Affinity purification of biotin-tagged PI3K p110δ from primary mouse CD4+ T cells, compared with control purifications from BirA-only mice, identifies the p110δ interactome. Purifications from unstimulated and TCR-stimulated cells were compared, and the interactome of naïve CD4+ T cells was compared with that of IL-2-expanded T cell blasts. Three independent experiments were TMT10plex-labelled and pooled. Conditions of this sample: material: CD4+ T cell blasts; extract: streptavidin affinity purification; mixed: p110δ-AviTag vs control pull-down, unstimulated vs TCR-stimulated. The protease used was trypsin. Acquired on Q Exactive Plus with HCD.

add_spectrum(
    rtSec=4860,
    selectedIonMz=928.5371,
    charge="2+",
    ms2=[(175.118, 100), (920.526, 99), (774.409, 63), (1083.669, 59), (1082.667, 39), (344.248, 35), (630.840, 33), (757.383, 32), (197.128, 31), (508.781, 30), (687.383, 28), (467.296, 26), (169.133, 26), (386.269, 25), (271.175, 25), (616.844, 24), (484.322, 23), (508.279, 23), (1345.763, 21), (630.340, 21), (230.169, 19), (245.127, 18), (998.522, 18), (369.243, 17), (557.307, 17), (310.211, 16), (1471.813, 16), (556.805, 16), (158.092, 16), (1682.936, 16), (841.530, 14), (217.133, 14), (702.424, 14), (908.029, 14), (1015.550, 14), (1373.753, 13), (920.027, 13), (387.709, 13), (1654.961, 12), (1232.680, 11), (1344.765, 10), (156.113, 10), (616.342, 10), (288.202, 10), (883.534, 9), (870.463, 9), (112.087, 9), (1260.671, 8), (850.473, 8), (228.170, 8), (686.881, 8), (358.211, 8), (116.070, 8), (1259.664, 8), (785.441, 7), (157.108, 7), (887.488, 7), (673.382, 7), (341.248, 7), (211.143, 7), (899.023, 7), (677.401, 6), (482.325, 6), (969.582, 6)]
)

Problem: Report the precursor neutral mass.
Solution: The expression (m/z − 1.00728) × 2 evaluates to 1855.060 Da.

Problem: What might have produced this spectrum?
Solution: [TMT6plex]-RLC[Carbamidomethyl]DIQPFLPVLR [very high]

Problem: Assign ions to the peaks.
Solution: 112.087 = imm. R-NH3, 157.108 = y(1)-H2O, 158.092 = y(1)-NH3, 169.133 = int PV-CO, 175.118 = y(1), 197.128 = int PV, 211.143 = int LP, 217.133 = int PF-CO, 230.169 = intact tag, 245.127 = int PF, 271.175 = y(2)-NH3, 288.202 = y(2), 310.211 = int LPV, 358.211 = int PFL, 386.269 = b(1), 467.296 = y(4)-NH3, 482.325 = b(2)-NH3, 484.322 = y(4), 508.279 = b(6)^2, 556.805 = b(7)^2, 557.307 = b(7)^2+i, 630.340 = b(8)^2, 686.881 = b(9)^2, 757.383 = b(4)-NH3, 774.409 = b(4), 841.530 = y(7), 870.463 = b(5)-NH3, 887.488 = b(5), 920.027 = precursor-NH3^2, 969.582 = y(8), 998.522 = b(6)-NH3, 1015.550 = b(6), 1082.667 = y(9), 1259.664 = b(8), 1260.671 = b(8)+i

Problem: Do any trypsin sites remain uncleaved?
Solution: Yes; the enzyme missed 1, after R1.

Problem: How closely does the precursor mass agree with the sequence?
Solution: The error is -5.8 ppm relative to the theoretical m/z of 928.5425.